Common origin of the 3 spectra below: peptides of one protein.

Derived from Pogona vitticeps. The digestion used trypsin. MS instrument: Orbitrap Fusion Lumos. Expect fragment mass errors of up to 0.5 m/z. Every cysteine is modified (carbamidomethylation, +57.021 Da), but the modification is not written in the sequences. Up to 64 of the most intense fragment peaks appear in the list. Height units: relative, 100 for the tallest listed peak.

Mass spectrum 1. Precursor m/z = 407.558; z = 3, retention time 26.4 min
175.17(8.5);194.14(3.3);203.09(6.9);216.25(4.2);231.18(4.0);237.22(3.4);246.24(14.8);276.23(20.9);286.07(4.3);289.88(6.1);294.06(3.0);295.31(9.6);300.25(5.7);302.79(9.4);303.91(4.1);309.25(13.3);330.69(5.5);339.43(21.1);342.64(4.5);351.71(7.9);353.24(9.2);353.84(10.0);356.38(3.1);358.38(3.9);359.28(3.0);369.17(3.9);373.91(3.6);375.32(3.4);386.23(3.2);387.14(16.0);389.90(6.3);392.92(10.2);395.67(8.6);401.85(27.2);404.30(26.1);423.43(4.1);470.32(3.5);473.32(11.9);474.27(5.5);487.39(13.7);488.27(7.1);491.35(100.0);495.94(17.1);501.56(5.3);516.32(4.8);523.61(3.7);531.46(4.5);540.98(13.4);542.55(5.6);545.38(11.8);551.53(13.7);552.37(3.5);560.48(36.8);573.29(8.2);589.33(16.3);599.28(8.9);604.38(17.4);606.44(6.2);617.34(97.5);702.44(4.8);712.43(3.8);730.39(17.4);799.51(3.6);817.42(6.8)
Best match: TERTEISKTR, very strong
Peak assignments:
175.17(8.5) <y1>;194.14(3.3) <unknown>;203.09(6.9) <a2>;216.25(4.2) <unknown>;231.18(4.0) <b2>;237.22(3.4) <unknown>;246.24(14.8) <y4++>;276.23(20.9) <y2>;286.07(4.3) <unknown>;289.88(6.1) <unknown>;294.06(3.0) <unknown>;295.31(9.6) <unknown>;300.25(5.7) <unknown>;302.79(9.4) <y5++>;303.91(4.1) <unknown>;309.25(13.3) <b5++>;330.69(5.5) <unknown>;339.43(21.1) <unknown>;342.64(4.5) <unknown>;351.71(7.9) <unknown>;353.24(9.2) <unknown>;353.84(10.0) <unknown>;356.38(3.1) <unknown>;358.38(3.9) <unknown>;359.28(3.0) <unknown>;369.17(3.9) <b3-H2O>;373.91(3.6) <unknown>;375.32(3.4) <unknown>;386.23(3.2) <unknown>;387.14(16.0) <b3>;389.90(6.3) <unknown>;392.92(10.2) <unknown>;395.67(8.6) <unknown>;401.85(27.2) <precursor-H2O+++>;404.30(26.1) <y3>;423.43(4.1) <unknown>;470.32(3.5) <b4-H2O>;473.32(11.9) <b8++ or y4-H2O>;474.27(5.5) <unknown>;487.39(13.7) <unknown>;488.27(7.1) <unknown>;491.35(100.0) <y4>;495.94(17.1) <y8++>;501.56(5.3) <unknown>;516.32(4.8) <unknown>;523.61(3.7) <unknown>;531.46(4.5) <unknown>;540.98(13.4) <unknown>;542.55(5.6) <unknown>;545.38(11.8) <unknown>;551.53(13.7) <y9-H2O++>;552.37(3.5) <unknown>;560.48(36.8) <y9++>;573.29(8.2) <unknown>;589.33(16.3) <unknown>;599.28(8.9) <b5-H2O>;604.38(17.4) <y5>;606.44(6.2) <unknown>;617.34(97.5) <b5>;702.44(4.8) <unknown>;712.43(3.8) <b6-H2O>;730.39(17.4) <b6>;799.51(3.6) <unknown>;817.42(6.8) <b7>

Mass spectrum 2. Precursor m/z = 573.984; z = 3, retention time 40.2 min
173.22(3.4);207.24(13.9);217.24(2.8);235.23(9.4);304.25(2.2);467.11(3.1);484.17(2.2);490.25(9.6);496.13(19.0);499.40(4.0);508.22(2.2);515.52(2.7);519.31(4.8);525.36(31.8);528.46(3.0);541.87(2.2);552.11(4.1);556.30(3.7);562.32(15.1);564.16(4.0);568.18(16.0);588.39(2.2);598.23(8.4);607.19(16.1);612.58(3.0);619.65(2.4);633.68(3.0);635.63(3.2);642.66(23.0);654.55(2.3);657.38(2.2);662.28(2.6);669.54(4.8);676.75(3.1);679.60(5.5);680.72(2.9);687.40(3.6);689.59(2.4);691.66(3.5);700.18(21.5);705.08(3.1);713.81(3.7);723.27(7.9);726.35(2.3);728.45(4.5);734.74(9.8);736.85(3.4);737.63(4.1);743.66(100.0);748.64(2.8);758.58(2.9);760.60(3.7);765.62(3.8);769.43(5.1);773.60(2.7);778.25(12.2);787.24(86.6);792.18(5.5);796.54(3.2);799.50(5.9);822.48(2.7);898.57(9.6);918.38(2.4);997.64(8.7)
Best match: FSSDASKVVARGPGLTK, very strong
Peak assignments:
173.22(3.4) <unknown>;207.24(13.9) <a2>;217.24(2.8) <unknown>;235.23(9.4) <b2>;304.25(2.2) <unknown>;467.11(3.1) <unknown>;484.17(2.2) <unknown>;490.25(9.6) <unknown>;496.13(19.0) <y15+++>;499.40(4.0) <y10++>;508.22(2.2) <b5>;515.52(2.7) <unknown>;519.31(4.8) <unknown>;525.36(31.8) <b16+++ or y16+++>;528.46(3.0) <unknown>;541.87(2.2) <unknown>;552.11(4.1) <unknown>;556.30(3.7) <unknown>;562.32(15.1) <unknown>;564.16(4.0) <unknown>;568.18(16.0) <precursor-H2O+++>;588.39(2.2) <unknown>;598.23(8.4) <y12-H2O++ or y12-NH3++>;607.19(16.1) <y12++>;612.58(3.0) <unknown>;619.65(2.4) <unknown>;633.68(3.0) <unknown>;635.63(3.2) <unknown>;642.66(23.0) <y13++>;654.55(2.3) <unknown>;657.38(2.2) <unknown>;662.28(2.6) <unknown>;669.54(4.8) <unknown>;676.75(3.1) <unknown>;679.60(5.5) <unknown>;680.72(2.9) <unknown>;687.40(3.6) <unknown>;689.59(2.4) <unknown>;691.66(3.5) <unknown>;700.18(21.5) <y14++>;705.08(3.1) <unknown>;713.81(3.7) <unknown>;723.27(7.9) <b7>;726.35(2.3) <unknown>;728.45(4.5) <y7>;734.74(9.8) <unknown>;736.85(3.4) <unknown>;737.63(4.1) <unknown>;743.66(100.0) <y15++>;748.64(2.8) <unknown>;758.58(2.9) <unknown>;760.60(3.7) <unknown>;765.62(3.8) <unknown>;769.43(5.1) <unknown>;773.60(2.7) <unknown>;778.25(12.2) <unknown>;787.24(86.6) <y16++>;792.18(5.5) <unknown>;796.54(3.2) <unknown>;799.50(5.9) <y8>;822.48(2.7) <b8>;898.57(9.6) <y9>;918.38(2.4) <unknown>;997.64(8.7) <y10>

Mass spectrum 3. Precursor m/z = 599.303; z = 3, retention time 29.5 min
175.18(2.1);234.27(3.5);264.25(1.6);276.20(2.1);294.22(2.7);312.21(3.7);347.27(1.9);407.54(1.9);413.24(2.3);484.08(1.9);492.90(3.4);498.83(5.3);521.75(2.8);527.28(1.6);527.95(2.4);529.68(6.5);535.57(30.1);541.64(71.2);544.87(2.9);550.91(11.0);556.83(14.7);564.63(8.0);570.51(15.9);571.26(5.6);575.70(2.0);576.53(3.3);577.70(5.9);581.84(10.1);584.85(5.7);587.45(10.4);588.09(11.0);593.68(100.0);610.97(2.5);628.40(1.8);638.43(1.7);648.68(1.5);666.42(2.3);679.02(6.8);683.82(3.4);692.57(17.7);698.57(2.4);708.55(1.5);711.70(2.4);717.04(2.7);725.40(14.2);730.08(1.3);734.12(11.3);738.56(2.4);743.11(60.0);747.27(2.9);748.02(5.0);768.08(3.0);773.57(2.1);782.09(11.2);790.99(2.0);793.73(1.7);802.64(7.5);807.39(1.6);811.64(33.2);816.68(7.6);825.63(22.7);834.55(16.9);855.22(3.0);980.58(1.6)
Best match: SSHTYTRTERTEISK, very strong
Peak assignments:
175.18(2.1) <b2>;234.27(3.5) <y2>;264.25(1.6) <unknown>;276.20(2.1) <unknown>;294.22(2.7) <unknown>;312.21(3.7) <b3>;347.27(1.9) <unknown>;407.54(1.9) <unknown>;413.24(2.3) <b4>;484.08(1.9) <unknown>;492.90(3.4) <unknown>;498.83(5.3) <unknown>;521.75(2.8) <unknown>;527.28(1.6) <unknown>;527.95(2.4) <unknown>;529.68(6.5) <unknown>;535.57(30.1) <unknown>;541.64(71.2) <y13+++>;544.87(2.9) <unknown>;550.91(11.0) <b14+++>;556.83(14.7) <unknown>;564.63(8.0) <y14-H2O+++ or y14-NH3+++>;570.51(15.9) <y14+++>;571.26(5.6) <unknown>;575.70(2.0) <unknown>;576.53(3.3) <unknown>;577.70(5.9) <unknown>;581.84(10.1) <unknown>;584.85(5.7) <unknown>;587.45(10.4) <unknown>;588.09(11.0) <unknown>;593.68(100.0) <precursor-H2O+++>;610.97(2.5) <unknown>;628.40(1.8) <unknown>;638.43(1.7) <unknown>;648.68(1.5) <unknown>;666.42(2.3) <unknown>;679.02(6.8) <unknown>;683.82(3.4) <unknown>;692.57(17.7) <y11++>;698.57(2.4) <unknown>;708.55(1.5) <unknown>;711.70(2.4) <unknown>;717.04(2.7) <unknown>;725.40(14.2) <b12++>;730.08(1.3) <unknown>;734.12(11.3) <y12-H2O++>;738.56(2.4) <unknown>;743.11(60.0) <y12++>;747.27(2.9) <unknown>;748.02(5.0) <unknown>;768.08(3.0) <unknown>;773.57(2.1) <unknown>;782.09(11.2) <b13++>;790.99(2.0) <unknown>;793.73(1.7) <unknown>;802.64(7.5) <unknown>;807.39(1.6) <unknown>;811.64(33.2) <y13++>;816.68(7.6) <unknown>;825.63(22.7) <b14++>;834.55(16.9) <unknown>;855.22(3.0) <y14++>;980.58(1.6) <unknown>

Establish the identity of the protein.
Filamin-C isoform X1 (FLNC, A0ABM5GLI9).